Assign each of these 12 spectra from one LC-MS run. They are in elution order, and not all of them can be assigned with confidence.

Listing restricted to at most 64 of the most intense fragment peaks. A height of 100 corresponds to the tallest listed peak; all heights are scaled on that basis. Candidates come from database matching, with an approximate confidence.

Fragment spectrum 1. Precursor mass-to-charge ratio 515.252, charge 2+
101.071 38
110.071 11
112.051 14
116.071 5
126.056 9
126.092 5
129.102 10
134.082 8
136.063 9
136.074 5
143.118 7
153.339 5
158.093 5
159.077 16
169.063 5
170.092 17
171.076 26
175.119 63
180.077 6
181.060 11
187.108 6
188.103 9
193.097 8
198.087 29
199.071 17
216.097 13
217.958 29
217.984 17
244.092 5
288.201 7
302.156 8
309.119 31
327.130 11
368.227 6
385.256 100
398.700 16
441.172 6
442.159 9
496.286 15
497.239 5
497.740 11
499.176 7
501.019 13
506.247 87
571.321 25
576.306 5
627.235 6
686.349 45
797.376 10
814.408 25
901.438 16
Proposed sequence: QSQDE[+57.0215]PLR (medium)
Peak identities:
a_1	101.071
y_1-NH3	158.093
y_1	175.119
a_2	188.103
b_2-H2O	198.087
b_2-NH3	199.071
b_2	216.097
internal QD	244.092
y_2	288.201
b_3-NH3	327.130
y_3-NH3	368.227
y_3	385.256
y_6-H2O++	398.700
b_4-H2O	441.172
b_4-NH3	442.159
p-H2O++	506.247
y_4	571.321
b_5-H2O	627.235
y_5	686.349
y_6-NH3	797.376
y_6	814.408
y_7	901.438

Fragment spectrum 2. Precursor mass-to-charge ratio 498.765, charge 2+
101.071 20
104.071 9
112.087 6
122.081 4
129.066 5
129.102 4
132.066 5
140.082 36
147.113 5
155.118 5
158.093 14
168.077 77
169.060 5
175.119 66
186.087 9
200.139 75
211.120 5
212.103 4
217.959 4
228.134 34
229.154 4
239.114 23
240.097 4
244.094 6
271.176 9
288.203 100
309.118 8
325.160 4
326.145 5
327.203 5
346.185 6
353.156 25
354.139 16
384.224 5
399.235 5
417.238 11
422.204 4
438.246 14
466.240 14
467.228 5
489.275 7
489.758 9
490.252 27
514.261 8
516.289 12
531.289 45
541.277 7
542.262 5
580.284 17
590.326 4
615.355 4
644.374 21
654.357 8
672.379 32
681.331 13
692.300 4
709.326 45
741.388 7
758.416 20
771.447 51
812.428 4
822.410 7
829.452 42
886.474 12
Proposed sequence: no reliable match

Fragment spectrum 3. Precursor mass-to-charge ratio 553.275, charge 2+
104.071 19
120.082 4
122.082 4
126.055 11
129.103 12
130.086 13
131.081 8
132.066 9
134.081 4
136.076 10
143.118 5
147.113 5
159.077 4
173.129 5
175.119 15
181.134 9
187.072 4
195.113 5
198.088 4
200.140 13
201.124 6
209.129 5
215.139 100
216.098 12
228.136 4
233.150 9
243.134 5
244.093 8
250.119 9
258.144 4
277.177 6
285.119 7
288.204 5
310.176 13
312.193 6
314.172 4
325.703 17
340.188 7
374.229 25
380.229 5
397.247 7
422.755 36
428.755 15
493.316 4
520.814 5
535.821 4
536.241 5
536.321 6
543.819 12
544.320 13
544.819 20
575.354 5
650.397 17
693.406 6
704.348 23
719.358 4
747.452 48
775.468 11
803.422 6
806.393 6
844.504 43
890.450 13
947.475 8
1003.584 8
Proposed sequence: [+57.0215]-TGSVGSWGAAR (very low)
Peak identities:
a_1	131.081
b_1	159.077
y_1	175.119
b_2-H2O	198.088
b_2	216.098
b_3-H2O	285.119
y_7	704.348
y_8	803.422
y_9	890.450
y_10	947.475

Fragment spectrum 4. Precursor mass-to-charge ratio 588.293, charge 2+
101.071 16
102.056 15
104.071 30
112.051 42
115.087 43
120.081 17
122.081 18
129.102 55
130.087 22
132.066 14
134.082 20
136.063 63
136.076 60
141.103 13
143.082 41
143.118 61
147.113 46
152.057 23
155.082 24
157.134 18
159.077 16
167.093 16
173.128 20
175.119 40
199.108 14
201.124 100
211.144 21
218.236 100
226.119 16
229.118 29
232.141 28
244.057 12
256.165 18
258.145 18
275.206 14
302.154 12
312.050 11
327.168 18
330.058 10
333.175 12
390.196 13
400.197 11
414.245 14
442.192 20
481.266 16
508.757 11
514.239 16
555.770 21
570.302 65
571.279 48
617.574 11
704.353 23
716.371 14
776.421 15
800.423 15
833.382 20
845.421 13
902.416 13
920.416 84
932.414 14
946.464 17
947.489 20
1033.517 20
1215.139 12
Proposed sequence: AALSEE[+57.0215]ELEK (very low) / AALSEEE[+57.0215]LEK (very low) / AALSEEELE[+57.0215]K (very low)
These differ only in where the modification sits.
Peak identities (best match):
imm. E	102.056
a_2	115.087
y_1-H2O	129.102
y_1-NH3	130.087
b_2	143.082
y_1	147.113
b_3	256.165
y_2-H2O	258.145
y_5	704.353
y_6	833.382
y_7-H2O	902.416
y_7	920.416
y_8	1033.517

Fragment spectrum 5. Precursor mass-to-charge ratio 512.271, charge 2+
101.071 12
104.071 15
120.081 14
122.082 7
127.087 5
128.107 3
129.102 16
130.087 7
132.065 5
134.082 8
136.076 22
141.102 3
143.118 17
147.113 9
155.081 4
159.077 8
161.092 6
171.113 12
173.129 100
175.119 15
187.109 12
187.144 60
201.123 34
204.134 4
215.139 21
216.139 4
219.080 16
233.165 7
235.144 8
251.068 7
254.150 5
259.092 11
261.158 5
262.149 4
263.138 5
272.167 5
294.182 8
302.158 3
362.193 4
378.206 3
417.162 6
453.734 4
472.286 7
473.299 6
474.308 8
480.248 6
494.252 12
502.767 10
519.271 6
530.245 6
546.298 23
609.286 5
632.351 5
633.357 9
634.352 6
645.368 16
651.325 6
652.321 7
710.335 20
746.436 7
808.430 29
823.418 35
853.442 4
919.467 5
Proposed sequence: TVITEE[+57.0215]FK (medium)
Peak identities:
imm. F	120.081
y_1-H2O	129.102
y_1-NH3	130.087
y_1	147.113
a_2	173.129
b_2	201.123
y_2	294.182
internal TEE[+57.0215]	417.162
y_3	480.248
internal ITEE[+57.0215]	530.245
y_4	609.286
y_5	710.335
y_6	823.418

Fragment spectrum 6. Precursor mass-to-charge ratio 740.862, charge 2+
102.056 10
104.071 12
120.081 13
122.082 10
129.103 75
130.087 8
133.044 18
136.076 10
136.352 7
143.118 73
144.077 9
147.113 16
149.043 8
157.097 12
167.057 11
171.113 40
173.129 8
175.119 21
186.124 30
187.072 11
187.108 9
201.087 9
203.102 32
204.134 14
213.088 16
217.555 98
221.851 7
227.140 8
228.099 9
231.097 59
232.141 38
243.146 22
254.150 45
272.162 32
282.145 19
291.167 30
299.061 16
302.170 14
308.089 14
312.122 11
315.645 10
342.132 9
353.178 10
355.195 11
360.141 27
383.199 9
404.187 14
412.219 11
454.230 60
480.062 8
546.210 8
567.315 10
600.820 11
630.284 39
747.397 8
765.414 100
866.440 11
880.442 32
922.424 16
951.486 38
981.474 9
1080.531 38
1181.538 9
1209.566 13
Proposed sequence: GITEEADPTIYSGK (high)
Backbone bonds with an ion: 11 of 13
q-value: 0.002
Peak identities:
imm. E	102.056
y_1-H2O	129.103
y_1-NH3	130.087
imm. Y	136.076
a_2	143.118
y_1	147.113
b_2	171.113
y_2-H2O	186.124
internal AD	187.072
y_2-NH3	187.108
internal EA	201.087
internal TE-CO	203.102
y_2	204.134
internal DP	213.088
internal TE	231.097
b_3-H2O	254.150
b_3	272.162
y_3	291.167
internal TEE-H2O	342.132
internal TEE	360.141
y_4	454.230
y_5	567.315
y_7	765.414
y_8	880.442
y_9	951.486
y_10	1080.531
y_11	1209.566

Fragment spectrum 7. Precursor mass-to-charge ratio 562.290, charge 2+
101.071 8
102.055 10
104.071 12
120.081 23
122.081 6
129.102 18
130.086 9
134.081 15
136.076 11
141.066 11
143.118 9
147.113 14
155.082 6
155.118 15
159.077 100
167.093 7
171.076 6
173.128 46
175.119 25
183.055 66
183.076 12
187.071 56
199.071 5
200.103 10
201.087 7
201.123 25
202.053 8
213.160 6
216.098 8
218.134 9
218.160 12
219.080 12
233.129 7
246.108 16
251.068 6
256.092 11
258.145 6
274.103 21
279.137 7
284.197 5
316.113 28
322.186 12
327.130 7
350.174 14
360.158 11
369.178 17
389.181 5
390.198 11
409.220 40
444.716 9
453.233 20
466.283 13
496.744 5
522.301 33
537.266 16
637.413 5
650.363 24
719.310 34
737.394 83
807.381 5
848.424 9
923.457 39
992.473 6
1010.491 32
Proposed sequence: LSE[+57.0215]SQLSFR (fairly high)
Backbone bonds with an ion: 8 of 8
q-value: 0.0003
Peak identities:
imm. Q	101.071
imm. F	120.081
a_2	173.128
y_1	175.119
b_2	201.123
y_2	322.186
b_3-H2O	369.178
y_3	409.220
y_8-H2O++	496.744
y_4	522.301
y_5	650.363
y_6	737.394
y_7	923.457
y_8-H2O	992.473
y_8	1010.491

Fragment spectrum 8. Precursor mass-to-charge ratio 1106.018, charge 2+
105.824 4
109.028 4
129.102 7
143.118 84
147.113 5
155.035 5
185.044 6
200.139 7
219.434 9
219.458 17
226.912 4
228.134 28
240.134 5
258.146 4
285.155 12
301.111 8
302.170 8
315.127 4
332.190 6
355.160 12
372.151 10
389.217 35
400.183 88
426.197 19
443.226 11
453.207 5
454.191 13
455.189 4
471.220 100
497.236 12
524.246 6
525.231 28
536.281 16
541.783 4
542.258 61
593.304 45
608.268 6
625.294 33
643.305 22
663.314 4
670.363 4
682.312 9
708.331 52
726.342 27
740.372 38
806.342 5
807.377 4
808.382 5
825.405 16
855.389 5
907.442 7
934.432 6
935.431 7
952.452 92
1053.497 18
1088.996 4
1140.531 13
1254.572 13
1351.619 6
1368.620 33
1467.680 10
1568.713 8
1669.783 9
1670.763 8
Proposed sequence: [+57.0215]-IGGDAATTVNNSTPDFGFGGQK (low)
Peak identities:
y_1-H2O	129.102
a_1	143.118
y_1	147.113
a_2	200.139
b_2	228.134
y_2-NH3	258.146
b_3	285.155
internal TTV	302.170
internal GDAA	315.127
y_3	332.190
y_4	389.217
b_4	400.183
a_5	443.226
b_5-H2O	453.207
b_5	471.220
b_6-H2O	524.246
y_5	536.281
b_6	542.258
y_6	593.304
b_7-H2O	625.294
b_7	643.305
b_8-H2O	726.342
y_7	740.372
b_9-H2O	825.405
y_8	855.389
y_9-H2O	934.432
y_9-NH3	935.431
y_9	952.452
y_10	1053.497
y_11	1140.531
y_12	1254.572
y_13	1368.620
y_14	1467.680
y_16	1669.783

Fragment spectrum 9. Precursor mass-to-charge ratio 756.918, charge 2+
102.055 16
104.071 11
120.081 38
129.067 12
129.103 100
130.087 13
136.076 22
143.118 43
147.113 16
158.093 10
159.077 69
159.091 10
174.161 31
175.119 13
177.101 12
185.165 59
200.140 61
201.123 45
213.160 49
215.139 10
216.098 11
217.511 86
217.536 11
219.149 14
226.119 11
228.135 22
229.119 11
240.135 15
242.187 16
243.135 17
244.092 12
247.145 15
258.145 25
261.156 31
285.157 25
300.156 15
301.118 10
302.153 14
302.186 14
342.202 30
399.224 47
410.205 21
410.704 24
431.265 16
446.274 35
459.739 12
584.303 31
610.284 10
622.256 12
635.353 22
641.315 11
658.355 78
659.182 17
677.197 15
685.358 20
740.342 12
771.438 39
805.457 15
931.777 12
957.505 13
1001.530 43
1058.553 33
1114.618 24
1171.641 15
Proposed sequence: VLEITE[+57.0215]LPDGITR (low) / VLE[+57.0215]ITELPDGITR (very low)
These differ only in where the modification sits.
Peak identities (best match):
imm. E	102.055
y_1-NH3	158.093
y_1	175.119
a_2	185.165
b_2	213.160
b_3	342.202
y_4	446.274
y_6	658.355
y_7	771.438
y_8	957.505
y_9	1058.553
y_10	1171.641

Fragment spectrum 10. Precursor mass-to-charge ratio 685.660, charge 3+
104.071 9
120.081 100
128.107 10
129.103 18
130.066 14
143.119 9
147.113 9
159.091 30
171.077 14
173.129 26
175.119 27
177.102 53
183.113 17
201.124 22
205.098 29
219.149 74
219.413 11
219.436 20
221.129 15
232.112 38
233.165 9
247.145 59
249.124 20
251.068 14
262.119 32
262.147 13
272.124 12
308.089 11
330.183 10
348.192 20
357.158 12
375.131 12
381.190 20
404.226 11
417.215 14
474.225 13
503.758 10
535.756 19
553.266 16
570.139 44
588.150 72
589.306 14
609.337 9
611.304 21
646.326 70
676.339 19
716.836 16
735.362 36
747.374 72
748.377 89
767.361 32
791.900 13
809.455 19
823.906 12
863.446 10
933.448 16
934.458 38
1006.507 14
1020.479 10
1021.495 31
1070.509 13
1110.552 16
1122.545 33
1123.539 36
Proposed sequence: GFGFITFTNPEH[+57.0215]ASVAM[+15.9949]R (very low) / GFGFITFTNPE[+57.0215]HASVAM[+15.9949]R (very low)
These differ only in where the modification sits.
Peak identities (best match):
imm. F	120.081
y_1	175.119
a_2	177.102
b_2	205.098
b_3	262.119
y_9-CH4SO++	503.758
y_9++	535.756
y_12++	716.836
y_13-CH4SO++	735.362
y_13++	767.361
y_14-CH4SO++	791.900
y_14++	823.906
y_9-CH4SO	1006.507
y_9	1070.509

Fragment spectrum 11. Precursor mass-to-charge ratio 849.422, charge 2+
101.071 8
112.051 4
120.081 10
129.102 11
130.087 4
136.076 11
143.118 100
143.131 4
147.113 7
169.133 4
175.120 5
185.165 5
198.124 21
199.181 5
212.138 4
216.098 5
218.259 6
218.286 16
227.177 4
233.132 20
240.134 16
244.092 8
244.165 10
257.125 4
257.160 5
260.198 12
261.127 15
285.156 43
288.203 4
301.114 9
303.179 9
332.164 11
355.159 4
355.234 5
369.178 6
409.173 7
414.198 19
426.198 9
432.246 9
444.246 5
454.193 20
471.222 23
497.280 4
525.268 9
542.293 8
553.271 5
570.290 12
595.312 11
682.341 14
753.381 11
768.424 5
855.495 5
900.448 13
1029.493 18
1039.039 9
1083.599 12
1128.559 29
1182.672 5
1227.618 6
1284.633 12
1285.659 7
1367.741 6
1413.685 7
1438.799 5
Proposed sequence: [+57.0215]-LNEGVVEFASYGDLK (medium)
Peak identities:
imm. F	120.081
y_1-H2O	129.102
y_1-NH3	130.087
imm. Y	136.076
a_1	143.118
y_1	147.113
internal NE-CO	216.098
internal NE	244.092
a_2	257.160
y_2	260.198
b_2	285.156
internal NEG	301.114
b_3	414.198
y_4	432.246
b_4-NH3	454.193
b_4	471.222
a_5	542.293
b_5	570.290
y_5	595.312
y_6	682.341
y_7	753.381
y_8	900.448
y_9	1029.493
y_10	1128.559
y_11	1227.618
y_12	1284.633
y_13	1413.685

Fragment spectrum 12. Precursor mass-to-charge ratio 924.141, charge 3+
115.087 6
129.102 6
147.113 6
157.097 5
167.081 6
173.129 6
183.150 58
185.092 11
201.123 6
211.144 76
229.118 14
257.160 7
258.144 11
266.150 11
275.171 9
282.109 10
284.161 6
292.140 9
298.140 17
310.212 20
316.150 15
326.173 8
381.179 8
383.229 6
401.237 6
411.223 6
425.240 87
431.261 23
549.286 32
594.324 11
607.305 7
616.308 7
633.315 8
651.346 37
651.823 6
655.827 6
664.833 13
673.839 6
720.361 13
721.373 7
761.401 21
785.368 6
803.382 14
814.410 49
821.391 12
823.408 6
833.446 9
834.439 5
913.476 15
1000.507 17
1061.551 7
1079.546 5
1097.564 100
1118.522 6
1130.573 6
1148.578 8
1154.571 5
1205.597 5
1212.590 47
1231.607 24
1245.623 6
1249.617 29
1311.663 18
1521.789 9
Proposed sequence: IDSIPH[+57.0215]LNNSTPLVDPSVYGYGVQK (medium)
Peak identities:
y_1-H2O	129.102
y_1	147.113
internal GV	157.097
internal PS-H2O	167.081
internal IP-CO	183.150
internal PS	185.092
a_2	201.123
internal IP	211.144
b_2	229.118
y_2-H2O	257.160
y_2-NH3	258.144
internal PSV-H2O	266.150
y_2	275.171
internal PSV	284.161
internal PH[+57.0215]	292.140
b_3-H2O	298.140
internal PLV	310.212
b_3	316.150
y_6++	326.173
b_4-H2O	411.223
internal PLVD	425.240
y_4	431.261
y_10++	549.286
y_5	594.324
b_11-H2O++	616.308
internal PH[+57.0215]LNN	633.315
y_6	651.346
b_12-H2O++	664.833
b_12++	673.839
b_6	720.361
b_13-H2O++	721.373
y_14++	761.401
y_7	814.410
b_7	833.446
y_8	913.476
y_9	1000.507
y_10-H2O	1079.546
y_10	1097.564
b_10	1148.578
y_11	1212.590
b_11-H2O	1231.607
b_11	1249.617
y_12	1311.663
y_14	1521.789

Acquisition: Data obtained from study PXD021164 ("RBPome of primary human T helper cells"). The sample was obtained from Homo sapiens. Sample conditions: material: CD4+ T helper cells (TH0 culture); treatment: UV crosslinking; extract: oligo-dT RNA interactome capture eluate, RNase treated. Enzymatic digestion was performed using trypsin. How were the spectra acquired? On Q Exactive HF, using HCD.